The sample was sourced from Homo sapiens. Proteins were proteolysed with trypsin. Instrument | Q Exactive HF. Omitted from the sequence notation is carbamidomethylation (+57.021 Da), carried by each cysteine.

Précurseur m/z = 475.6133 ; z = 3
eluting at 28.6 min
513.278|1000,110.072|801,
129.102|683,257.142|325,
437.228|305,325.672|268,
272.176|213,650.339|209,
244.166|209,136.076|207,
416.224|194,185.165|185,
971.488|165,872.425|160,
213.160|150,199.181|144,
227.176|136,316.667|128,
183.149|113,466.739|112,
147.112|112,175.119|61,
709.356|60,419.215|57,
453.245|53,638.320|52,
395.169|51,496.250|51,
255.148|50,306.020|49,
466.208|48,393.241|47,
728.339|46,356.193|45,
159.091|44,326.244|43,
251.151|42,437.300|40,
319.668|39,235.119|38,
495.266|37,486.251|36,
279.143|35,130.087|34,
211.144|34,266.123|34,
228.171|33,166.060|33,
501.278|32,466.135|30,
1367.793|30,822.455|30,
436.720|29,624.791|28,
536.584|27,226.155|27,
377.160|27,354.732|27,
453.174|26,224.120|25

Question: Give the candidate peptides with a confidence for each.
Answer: KVLIVYAHQEPK
Match confidence: confident

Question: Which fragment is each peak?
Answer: 147.112: y1 | 244.166: y2 | 638.320: y5 | 319.668: y5++ | 709.356: y6 | 872.425: y7 | 436.720: y7++ | 971.488: y8 | 486.251: y8++ | 228.171: b2 | 129.102: y1-H2O | 130.087: y1-NH3 | 226.155: y2-H2O | 211.144: b2-NH3 | 326.244: VLI internal | 377.160: HQE-H2O internal | 395.169: HQE internal | 110.072: imm(H) | 136.076: imm(Y)
Another precursor seems to contribute: WIHPPSGR, 2+, precursor 475.25. Ions: 175.119: y1 | 416.224: y4 | 437.228: b3 | 513.278: y5 | 650.339: y6